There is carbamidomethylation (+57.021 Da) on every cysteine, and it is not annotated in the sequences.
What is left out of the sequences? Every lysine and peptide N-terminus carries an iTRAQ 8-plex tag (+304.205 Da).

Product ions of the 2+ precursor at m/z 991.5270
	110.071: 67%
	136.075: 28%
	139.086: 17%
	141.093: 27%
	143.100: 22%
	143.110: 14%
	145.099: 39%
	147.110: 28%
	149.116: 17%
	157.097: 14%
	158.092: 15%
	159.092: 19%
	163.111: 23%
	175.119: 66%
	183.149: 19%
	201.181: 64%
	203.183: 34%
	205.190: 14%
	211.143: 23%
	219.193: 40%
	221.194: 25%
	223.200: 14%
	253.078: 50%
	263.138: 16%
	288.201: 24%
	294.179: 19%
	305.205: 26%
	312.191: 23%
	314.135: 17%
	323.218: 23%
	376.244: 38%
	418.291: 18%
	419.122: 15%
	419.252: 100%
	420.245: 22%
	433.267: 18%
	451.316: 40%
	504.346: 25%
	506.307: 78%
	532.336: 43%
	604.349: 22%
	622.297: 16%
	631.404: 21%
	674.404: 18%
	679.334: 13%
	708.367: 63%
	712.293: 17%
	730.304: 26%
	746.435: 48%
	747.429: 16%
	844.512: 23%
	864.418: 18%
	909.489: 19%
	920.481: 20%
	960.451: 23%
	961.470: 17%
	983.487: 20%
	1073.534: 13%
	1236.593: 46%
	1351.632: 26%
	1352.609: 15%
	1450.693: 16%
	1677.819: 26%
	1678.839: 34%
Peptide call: NLVDYIHDSDFLAR
Confidence: 90%
Other candidates: none close
PTMs: only the fixed ones | Calculated monoisotopic mass: 1981.0212 Da | Error: +9.2 ppm | Matched intensity: 39% | Backbone bonds with an ion: 9 of 13 | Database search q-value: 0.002 | Organism: Penaeus vannamei
What each peak is:
* 110.071 = imm(H)
* 136.075 = imm(Y)
* 158.092 = y1-NH3
* 175.119 = y1
* 419.252 = b1
* 504.346 = a2
* 506.307 = y4
* 532.336 = b2
* 631.404 = b3
* 708.367 = y6
* 746.435 = b4
* 909.489 = b5
* 960.451 = y8
* 1073.534 = y9
* 1236.593 = y10
* 1351.632 = y11
* 1450.693 = y12

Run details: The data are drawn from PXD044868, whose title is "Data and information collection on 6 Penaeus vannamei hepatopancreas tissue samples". The sample under study is from Penaeus vannamei. Experimental condition: material: hepatopancreas; treatment: white spot syndrome virus infection; time: 12 h post infection. Proteolysis: trypsin. Mass spectrometer: Q Exactive HF.